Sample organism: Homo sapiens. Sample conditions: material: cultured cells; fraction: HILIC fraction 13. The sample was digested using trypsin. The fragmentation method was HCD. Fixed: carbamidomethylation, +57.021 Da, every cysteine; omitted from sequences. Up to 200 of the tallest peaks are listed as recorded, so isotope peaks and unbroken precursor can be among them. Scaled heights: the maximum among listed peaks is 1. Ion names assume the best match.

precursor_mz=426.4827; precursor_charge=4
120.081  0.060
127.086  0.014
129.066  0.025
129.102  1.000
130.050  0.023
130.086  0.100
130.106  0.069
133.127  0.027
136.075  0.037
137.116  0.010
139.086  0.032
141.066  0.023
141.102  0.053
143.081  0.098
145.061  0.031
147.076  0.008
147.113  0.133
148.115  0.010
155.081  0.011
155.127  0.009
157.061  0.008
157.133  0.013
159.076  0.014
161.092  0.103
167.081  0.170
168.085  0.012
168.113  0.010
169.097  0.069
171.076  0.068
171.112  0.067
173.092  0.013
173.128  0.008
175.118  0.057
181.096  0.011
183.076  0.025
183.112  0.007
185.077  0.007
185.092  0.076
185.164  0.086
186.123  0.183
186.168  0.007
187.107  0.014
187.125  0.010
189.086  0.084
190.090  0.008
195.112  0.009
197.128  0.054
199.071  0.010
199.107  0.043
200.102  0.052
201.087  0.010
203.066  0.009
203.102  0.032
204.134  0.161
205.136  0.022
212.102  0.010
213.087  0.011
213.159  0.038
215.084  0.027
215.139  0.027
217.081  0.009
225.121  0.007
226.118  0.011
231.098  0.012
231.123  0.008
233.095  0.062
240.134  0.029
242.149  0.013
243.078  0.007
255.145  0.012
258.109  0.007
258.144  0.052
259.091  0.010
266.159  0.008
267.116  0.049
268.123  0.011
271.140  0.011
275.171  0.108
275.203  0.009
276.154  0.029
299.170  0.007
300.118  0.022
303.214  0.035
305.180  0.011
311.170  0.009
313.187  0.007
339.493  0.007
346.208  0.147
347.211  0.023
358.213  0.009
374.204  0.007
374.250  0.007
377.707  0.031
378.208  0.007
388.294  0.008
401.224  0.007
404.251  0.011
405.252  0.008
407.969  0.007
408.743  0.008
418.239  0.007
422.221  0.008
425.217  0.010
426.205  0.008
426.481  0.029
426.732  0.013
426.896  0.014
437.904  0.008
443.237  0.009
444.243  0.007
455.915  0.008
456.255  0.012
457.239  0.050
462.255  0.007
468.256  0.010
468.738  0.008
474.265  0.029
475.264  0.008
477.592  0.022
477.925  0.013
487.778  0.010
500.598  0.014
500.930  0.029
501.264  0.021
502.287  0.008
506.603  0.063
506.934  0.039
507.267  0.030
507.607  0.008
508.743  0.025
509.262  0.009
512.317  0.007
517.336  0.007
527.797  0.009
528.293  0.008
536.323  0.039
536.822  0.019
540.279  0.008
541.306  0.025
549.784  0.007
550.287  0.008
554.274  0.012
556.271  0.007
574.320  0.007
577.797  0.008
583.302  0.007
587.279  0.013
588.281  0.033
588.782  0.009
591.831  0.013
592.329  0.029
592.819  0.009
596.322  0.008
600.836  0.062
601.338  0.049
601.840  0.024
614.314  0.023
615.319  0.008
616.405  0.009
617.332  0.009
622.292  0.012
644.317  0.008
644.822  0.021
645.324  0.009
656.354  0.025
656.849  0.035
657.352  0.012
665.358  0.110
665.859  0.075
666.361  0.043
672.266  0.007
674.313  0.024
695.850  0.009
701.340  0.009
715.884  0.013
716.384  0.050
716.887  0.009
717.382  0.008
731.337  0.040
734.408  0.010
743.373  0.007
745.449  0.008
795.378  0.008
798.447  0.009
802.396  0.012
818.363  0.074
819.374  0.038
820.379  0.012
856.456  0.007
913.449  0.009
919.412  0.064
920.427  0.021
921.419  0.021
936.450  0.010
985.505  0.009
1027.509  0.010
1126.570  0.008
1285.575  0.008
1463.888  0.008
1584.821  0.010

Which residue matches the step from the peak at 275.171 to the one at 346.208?
The spacing comes out at 71.037. That corresponds to alanine (A), residue mass 71.037.

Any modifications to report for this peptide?
No, none.

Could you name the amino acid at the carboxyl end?
Lysine [K].

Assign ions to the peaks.
147.113 → y1 +K
204.134 → y2 +G
275.171 → y3 +A
346.208 → y4 +A
474.265 → y5 +Q
716.384 → y7 +EL
600.836 → y11²⁺
665.358 → y12²⁺ +E
715.884 → y13²⁺ +T
477.592 → y13³⁺
506.603 → y14³⁺ +S
186.123 → b2 +GK
374.204 → b4 +ST
500.598 → b14³⁺
129.102 → y1-H2O
130.086 → y1-NH3
187.107 → y2-NH3
258.144 → y3-NH3
457.239 → y5-NH3
527.797 → y10-NH3²⁺
591.831 → y11-H2O²⁺
592.329 → y11-NH3²⁺
656.354 → y12-H2O²⁺
656.849 → y12-NH3²⁺
168.113 → b2-H2O
169.097 → b2-NH3
255.145 → b3-H2O
549.784 → b10-H2O²⁺
422.221 → parent-NH3⁴⁺
426.481 → parent⁴⁺
200.102 → internal-AAG
271.140 → internal-QAA
313.187 → internal-LQA
130.106 → y1-H2O+i
148.115 → y1+i
187.125 → b2+i
205.136 → y2+i
347.211 → y4+i
426.732 → parent⁴⁺+i
477.925 → y13³⁺+i
506.934 → y14³⁺+i
507.267 → y14³⁺+2i
550.287 → b10-H2O²⁺+i
601.338 → y11²⁺+i
601.840 → y11²⁺+2i
657.352 → y12-NH3²⁺+i
665.859 → y12²⁺+i
666.361 → y12²⁺+2i
717.382 → y7+i

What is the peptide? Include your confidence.
* GKSTEEARKELQAAGK: 99%

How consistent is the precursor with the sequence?
The expected m/z is 426.4825, making the error +0.4 ppm.

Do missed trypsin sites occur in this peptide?
No cut occurred after K2, R8 and K9, so the count is 3.